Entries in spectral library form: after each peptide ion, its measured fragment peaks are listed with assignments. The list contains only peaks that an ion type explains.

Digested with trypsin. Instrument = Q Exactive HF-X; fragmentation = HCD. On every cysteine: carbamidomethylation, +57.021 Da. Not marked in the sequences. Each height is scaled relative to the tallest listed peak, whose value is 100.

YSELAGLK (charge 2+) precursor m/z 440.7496
102.057;2 "Imm-E"
129.104;9 "y1-H2O"
130.088;6 "y1-NH3"
136.078;100 "Imm-Y"
143.120;5 "internal-GL-CO"
147.115;10 "y1"
171.115;2 "internal-GL"
199.074;1 "internal-SE-H2O"
215.142;2 "internal-EL-CO"
217.085;2 "internal-SE"
223.111;19 "a2"
233.095;4 "b2-H2O"
242.154;2 "internal-LAG"
243.137;1 "internal-EL"
251.106;7 "b2"
260.200;4 "y2"
317.223;9 "y3"
330.171;2 "internal-SEL"
362.140;3 "b3-H2O"
371.196;1 "internal-ELAG"
388.261;11 "y4"
501.346;11 "y5"
612.382;4 "y6-H2O"
630.391;19 "y6"
699.417;3 "y7-H2O"
717.424;40 "y7"
Reliability: 0.99

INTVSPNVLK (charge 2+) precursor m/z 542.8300
129.104;51 "y1-H2O"
130.088;21 "y1-NH3"
147.115;44 "y1"
200.142;17 "a2"
211.111;32 "b2-NH3"
228.138;71 "b2"
260.201;17 "y2"
311.175;45 "b3-H2O"
329.186;24 "b3"
398.209;21 "internal-VSPN"
477.282;27 "y9-H2O²⁺"
570.370;50 "y5"
657.403;100 "y6"
756.474;37 "y7"
825.458;34 "b8"
857.522;73 "y8"
971.565;33 "y9"
Reliability: 0.99

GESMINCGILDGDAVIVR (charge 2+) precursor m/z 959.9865
175.121;25 "y1"
185.167;49 "internal-VI-CO"
187.074;11 "b2"
213.163;100 "internal-VI"
219.083;11 "internal-SM"
228.138;7 "internal-IN"
244.096;6 "internal-GDA"
256.097;15 "b3-H2O"
274.107;36 "b3"
274.191;20 "y2"
275.083;8 "internal-NC"
312.232;71 "internal-VIV"
332.105;7 "internal-NCG"
387.137;24 "b4-H2O"
387.276;30 "y3"
405.149;25 "b4"
486.347;8 "y4"
500.222;7 "b5-H2O"
518.235;11 "b5"
557.385;29 "y5"
615.253;8 "b6-NH3"
729.436;48 "y7"
844.465;43 "y8"
957.549;87 "y9"
1070.636;16 "y10"
1127.658;57 "y11"
1287.692;33 "y12"
1401.733;60 "y13"
1514.828;12 "y14"
Reliability: 0.99